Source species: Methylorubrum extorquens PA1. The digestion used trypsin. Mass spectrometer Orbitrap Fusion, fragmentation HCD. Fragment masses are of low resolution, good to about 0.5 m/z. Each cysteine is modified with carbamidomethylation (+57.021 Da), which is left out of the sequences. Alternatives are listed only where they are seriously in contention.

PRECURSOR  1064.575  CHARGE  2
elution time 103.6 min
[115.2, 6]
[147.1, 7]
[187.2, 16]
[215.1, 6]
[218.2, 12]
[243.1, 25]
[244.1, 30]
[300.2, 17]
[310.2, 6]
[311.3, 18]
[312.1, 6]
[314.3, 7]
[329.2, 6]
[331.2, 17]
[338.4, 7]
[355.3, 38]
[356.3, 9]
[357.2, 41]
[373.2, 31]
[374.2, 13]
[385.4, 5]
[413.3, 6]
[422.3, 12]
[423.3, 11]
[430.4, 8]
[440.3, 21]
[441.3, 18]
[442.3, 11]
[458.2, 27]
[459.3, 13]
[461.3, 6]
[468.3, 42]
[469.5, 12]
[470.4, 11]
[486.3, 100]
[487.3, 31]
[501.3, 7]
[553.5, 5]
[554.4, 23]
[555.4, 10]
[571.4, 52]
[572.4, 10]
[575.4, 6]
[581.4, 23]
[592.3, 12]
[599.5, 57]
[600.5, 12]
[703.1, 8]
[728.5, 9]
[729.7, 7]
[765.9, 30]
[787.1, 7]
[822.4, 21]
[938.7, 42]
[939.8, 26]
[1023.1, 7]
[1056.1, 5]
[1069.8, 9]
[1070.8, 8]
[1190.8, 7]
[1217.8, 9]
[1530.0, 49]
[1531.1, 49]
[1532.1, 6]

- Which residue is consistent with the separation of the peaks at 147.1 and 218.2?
  That is a gap of 71.1, so it matches alanine (A) (residue mass 71.0).

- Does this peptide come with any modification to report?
  No modification to report.

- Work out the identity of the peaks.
  y1 +K at 147.1; y2 +A at 218.2; y3 +I at 331.2; y4 +V at 430.4; y5 +A at 501.3; y8 +GGI at 728.5; y10 +PL at 938.7; y11 +M at 1069.8; y15 at 1530.0; y15++ at 765.9; b2 +IE at 243.1; b3 +G at 300.2; b4 +G at 357.2; b5 +E at 486.3; b6 +I at 599.5; b11 at 1190.8; y3-NH3 at 314.3; y4-NH3 at 413.3; b5-H2O at 468.3; b6-H2O at 581.4; a2 at 215.1; a4 at 329.2; a5 at 458.2; a6 at 571.4; b5-H2O isotope at 469.5; b5 isotope at 487.3; b6 isotope at 600.5; y10 isotope at 939.8; y15 isotope at 1531.1

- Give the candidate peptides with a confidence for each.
  IEGGEIPSEFMPLGGIAVIAK [confident]

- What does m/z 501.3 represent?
  The ion y5 accounts for m/z 501.3: the last 5 residues (AVIAK), charge 1+.

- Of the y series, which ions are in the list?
  y1, y2, y3, y4, y5, y8, y10, y11 and y15.